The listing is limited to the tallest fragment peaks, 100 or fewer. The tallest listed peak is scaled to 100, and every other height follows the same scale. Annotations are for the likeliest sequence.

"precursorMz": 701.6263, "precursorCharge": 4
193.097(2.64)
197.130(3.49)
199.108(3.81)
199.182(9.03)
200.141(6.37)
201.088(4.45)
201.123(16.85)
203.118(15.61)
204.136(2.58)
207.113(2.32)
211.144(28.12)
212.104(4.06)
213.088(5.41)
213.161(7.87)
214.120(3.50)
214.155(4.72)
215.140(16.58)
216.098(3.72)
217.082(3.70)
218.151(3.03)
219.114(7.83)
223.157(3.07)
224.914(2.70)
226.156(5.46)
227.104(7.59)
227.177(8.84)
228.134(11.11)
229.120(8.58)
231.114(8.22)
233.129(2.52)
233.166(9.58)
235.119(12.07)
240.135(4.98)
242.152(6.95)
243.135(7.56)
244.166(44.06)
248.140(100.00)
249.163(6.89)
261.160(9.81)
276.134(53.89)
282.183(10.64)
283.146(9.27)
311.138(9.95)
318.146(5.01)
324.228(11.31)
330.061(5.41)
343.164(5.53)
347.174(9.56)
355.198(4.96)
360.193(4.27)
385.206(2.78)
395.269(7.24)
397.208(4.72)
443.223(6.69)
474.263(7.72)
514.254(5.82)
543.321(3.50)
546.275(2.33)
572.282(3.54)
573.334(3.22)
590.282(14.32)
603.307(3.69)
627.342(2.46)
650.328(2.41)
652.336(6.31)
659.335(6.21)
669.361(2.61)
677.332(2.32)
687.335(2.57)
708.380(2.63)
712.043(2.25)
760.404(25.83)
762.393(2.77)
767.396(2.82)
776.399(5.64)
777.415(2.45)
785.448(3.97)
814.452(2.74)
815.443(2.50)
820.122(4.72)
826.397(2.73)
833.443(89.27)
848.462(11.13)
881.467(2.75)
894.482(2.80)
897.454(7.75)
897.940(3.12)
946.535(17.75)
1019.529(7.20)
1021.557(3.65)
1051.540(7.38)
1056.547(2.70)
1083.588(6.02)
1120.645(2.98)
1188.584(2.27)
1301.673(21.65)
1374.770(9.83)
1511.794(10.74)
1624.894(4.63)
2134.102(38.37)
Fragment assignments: internal-EP-CO (199.108), internal-IL-CO (199.182), internal-AE (201.088), internal-VT (201.123), internal-PI (211.144), internal-FA (219.114), y2-H2O (226.156), internal-EP (227.104), internal-IL (227.177), y4-NH3++ (229.120), internal-PH (235.119), y2 (244.166), a2 (248.140), b2 (276.134), internal-API (282.183), internal-PIL (324.228), b3 (347.174), y3-H2O (355.198), internal-PYV (360.193), internal-APIL (395.269), y4 (474.263), y5 (573.334), internal-PYVTE (590.282), internal-PHLAEE (677.332), internal-PYVTEP (687.335), y18+++ (712.043), b20+++ (777.415), y7-H2O (815.443), y7 (833.443), y8 (946.535), y9 (1083.588), y18 (2134.102)
Best hit: [Carbamidomethyl]-AFAPILPHLAEEVFQHIPYVTEPK
Confidence in the match: 0.35
Other candidates: another sequence or form, 0.65
Observed mass: 2802.476 Da

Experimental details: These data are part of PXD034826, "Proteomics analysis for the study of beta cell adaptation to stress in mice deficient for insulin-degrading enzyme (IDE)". The origin of the sample is Mus musculus. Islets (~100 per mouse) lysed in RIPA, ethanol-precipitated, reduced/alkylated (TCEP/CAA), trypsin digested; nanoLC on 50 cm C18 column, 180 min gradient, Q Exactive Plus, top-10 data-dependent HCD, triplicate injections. The sample: strain: NOD; material: pancreatic islets. The digest was prepared with trypsin. Multiply charged fragments may be listed at their singly charged m/z, since the data were charge-deconvoluted.